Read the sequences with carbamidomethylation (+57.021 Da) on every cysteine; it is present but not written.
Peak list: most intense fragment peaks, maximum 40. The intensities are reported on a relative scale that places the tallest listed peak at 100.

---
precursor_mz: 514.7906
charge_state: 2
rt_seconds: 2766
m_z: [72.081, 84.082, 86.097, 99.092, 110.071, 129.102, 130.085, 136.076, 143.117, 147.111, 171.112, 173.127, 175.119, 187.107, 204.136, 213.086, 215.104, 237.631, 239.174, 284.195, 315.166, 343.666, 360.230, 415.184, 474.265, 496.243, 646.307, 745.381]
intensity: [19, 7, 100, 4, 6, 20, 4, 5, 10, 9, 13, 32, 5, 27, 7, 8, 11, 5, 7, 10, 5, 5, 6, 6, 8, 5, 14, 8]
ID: IGIVGDNGVGK (confidence 99%)
Formula: C44H77N13O15
Calculated monoisotopic mass: 1027.5662 Da
Error: +0.4 ppm
Share of listed intensity explained: 70%
Cleavages seen: 6 of 10
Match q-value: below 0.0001
Protein's organism: Streptococcus pneumoniae
Stretches of unproven order: I1-G2, G5-D6, N7-V9
Peak assignments:
- L/I immonium, 86.097
- y2-NH3, 187.107
- y1-H2O, 129.102
- V immonium, 72.081
- y7, 646.307
- b2, 171.112
- a2, 143.117
- b3, 284.195
- y1, 147.111
- y5, 474.265
- y8, 745.381
- y2, 204.136
- K-NH3 immonium, 84.082
- y1-NH3, 130.085

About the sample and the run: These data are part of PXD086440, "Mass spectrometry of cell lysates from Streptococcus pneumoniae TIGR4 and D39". Species in the dataset: Streptococcus pneumoniae TIGR4 and Streptococcus pneumoniae D39. Proteolysis was carried out with trypsin. Acquired on Q Exactive HF.